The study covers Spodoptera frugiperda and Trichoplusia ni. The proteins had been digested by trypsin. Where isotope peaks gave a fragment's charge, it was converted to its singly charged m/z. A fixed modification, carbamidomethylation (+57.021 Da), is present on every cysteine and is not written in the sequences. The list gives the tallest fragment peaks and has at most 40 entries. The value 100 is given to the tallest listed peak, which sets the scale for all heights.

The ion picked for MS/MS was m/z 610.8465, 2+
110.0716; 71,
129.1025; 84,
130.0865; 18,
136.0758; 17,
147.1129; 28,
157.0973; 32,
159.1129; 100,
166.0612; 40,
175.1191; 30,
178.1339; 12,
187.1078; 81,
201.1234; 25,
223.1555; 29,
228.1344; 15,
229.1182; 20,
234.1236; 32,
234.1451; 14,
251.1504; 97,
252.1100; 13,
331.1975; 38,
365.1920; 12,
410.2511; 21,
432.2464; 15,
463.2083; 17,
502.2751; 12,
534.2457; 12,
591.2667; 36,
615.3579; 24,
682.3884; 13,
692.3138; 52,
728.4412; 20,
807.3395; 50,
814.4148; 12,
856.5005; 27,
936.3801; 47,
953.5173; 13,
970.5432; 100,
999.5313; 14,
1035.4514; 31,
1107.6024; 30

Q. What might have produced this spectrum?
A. LHNQLLQAQR
Match confidence: 99%

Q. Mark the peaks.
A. 970.54 -> y8+, 251.15 -> b2+, 110.07 -> imm. H, 175.12 -> y1+, 1107.60 -> y9+, 223.16 -> a2+, 856.50 -> y7+, 615.36 -> y5+, 728.44 -> y6+, 953.52 -> y8-NH3+, 365.19 -> b3+, 502.28 -> y4+

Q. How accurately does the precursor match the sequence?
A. Using the theoretical m/z of 610.8466, one obtains an error of -0.1 ppm.

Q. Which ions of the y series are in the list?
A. y1, y4, y5, y6, y7, y8 and y9.

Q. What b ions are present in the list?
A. b2 and b3.